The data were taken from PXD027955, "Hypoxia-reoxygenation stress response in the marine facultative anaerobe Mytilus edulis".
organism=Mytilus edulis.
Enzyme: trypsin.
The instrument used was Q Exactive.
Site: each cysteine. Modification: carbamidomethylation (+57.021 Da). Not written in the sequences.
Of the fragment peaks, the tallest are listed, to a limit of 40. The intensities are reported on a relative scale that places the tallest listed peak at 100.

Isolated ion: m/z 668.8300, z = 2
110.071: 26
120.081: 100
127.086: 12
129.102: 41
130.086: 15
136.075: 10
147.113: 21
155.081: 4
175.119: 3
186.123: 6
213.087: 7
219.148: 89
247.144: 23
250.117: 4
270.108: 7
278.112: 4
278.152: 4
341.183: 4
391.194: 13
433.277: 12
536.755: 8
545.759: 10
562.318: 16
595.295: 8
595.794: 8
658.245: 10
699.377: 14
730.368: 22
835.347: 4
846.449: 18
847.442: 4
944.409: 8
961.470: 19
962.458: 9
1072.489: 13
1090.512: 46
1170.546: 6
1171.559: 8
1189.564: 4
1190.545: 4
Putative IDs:
1) FVEDFHETGKK	high, 99%
Mods: none | Formula: C61H89N15O19 | Calculated mass: 1335.6459 Da | Precursor error: -0.4 ppm | From protein: Uncharacterized protein (MEDL_12583, A0A8S3QXK3) | Position in protein: 86-96 | Precursor neutral mass: 1335.645 Da | Order not fixed by the main ion series: T8-K10
Peak identities: y1 147.113; y4 433.277; y5 562.318; y6 699.377; y7 846.449; y8 961.470; y9 1090.512; y9++ 545.759; y10++ 595.295; b2 247.144; b10 1190.545; y1-H2O 129.102; y1-NH3 130.086; y6-H2O++ 341.183; y9-H2O++ 536.755; y10-H2O 1171.559; a2 219.148; internal-GK 186.123; imm(H) 110.071; imm(F) 120.081; y10++ iso1 595.794